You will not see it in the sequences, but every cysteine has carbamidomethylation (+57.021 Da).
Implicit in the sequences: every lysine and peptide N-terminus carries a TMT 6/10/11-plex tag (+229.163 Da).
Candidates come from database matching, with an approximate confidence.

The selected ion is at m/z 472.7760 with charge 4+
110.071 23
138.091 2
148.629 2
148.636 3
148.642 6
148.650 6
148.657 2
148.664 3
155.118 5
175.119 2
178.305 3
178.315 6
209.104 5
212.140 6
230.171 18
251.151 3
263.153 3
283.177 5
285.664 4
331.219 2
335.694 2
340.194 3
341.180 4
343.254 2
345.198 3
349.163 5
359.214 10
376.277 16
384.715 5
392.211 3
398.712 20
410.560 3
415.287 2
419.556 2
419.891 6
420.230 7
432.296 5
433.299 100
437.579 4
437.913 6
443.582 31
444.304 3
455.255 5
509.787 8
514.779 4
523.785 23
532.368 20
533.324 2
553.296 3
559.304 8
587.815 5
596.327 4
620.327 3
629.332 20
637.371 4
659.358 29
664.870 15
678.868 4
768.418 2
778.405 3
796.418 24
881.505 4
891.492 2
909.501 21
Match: LSGGDHIHAGT(-h2o)VVGK (prob. 90%)
Modifications: dehydration on T11
Chemical formula: C78[13C]8H140N22[15N]2O23
Mass error: +0.9 ppm
Matched intensity: 69%
Precursor neutral mass: 1887.075 Da
Ions assigned:
| m/z | ion |
|---|---|
| 376.277 | y1 |
| 433.299 | y2 |
| 532.368 | y3 |
| 343.254 | b1 |
| 659.358 | b5 |
| 796.418 | b6 |
| 398.712 | b6++ |
| 909.501 | b7 |
| 455.255 | b7++ |
| 523.785 | b8++ |
| 559.304 | b9++ |
| 587.815 | b10++ |
| 392.211 | b10+++ |
| 629.332 | b11++ |
| 419.891 | b11+++ |
| 678.868 | b12++ |
| 415.287 | y2-H2O |
| 778.405 | b6-H2O |
| 891.492 | b7-H2O |
| 514.779 | b8-H2O++ |
| 620.327 | b11-H2O++ |
| 768.418 | a6 |
| 881.505 | a7 |
| 209.104 | int(HA) |
| 251.151 | int(HI) |
| 349.163 | int(HAGT(-h2o)) |
| 110.071 | Imm-H |
| 230.171 | intact tag |
| 420.230 | b11+++ isotope |

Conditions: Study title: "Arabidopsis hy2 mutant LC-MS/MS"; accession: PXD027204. Sample: Arabidopsis thaliana. Experimental condition: strain: Col-4; material: seedlings; genotype: wild type; medium: half-strength Murashige and Skoog, 1% sucrose, agar; fraction: 5. Digestion was done with trypsin. Instrument: Orbitrap Fusion Lumos (fragmentation by HCD).